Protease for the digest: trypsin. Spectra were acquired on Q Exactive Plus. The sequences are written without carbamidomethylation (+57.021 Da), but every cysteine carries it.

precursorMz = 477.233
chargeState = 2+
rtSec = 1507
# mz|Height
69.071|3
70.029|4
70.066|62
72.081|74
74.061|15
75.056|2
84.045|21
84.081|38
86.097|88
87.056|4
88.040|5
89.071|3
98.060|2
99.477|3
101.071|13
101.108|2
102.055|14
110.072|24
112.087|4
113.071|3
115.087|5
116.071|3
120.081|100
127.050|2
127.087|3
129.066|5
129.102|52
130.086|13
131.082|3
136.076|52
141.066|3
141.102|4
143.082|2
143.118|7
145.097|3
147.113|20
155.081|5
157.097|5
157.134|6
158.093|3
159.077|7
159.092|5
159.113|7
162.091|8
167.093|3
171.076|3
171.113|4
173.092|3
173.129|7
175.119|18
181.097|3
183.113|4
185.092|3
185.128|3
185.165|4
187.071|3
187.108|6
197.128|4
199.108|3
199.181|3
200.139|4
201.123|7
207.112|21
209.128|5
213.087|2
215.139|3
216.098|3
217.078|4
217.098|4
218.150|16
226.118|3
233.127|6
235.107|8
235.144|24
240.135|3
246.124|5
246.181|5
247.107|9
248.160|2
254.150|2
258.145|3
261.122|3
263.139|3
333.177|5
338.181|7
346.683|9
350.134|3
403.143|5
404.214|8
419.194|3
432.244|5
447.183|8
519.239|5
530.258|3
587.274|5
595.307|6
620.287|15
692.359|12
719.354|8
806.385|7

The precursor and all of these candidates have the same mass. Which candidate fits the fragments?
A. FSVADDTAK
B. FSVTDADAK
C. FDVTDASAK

The answer is B.

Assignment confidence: 99%
Fragment matches:
- y1, 147.113
- y2, 218.150
- y3, 333.177
- y4, 404.214
- y5, 519.239
- y6, 620.287
- y7, 719.354
- y8, 806.385
- b2, 235.107
- y1-H2O, 129.102
- y1-NH3, 130.086
- y2-H2O, 200.139
- y2-NH3, 201.123
- b2-H2O, 217.098
- a2, 207.112
- int. TDAD, 403.143
- imm(V), 72.081
- imm(T), 74.061
- imm(K-NH3), 84.081
- imm(D), 88.040
- imm(K), 101.108
- imm(F), 120.081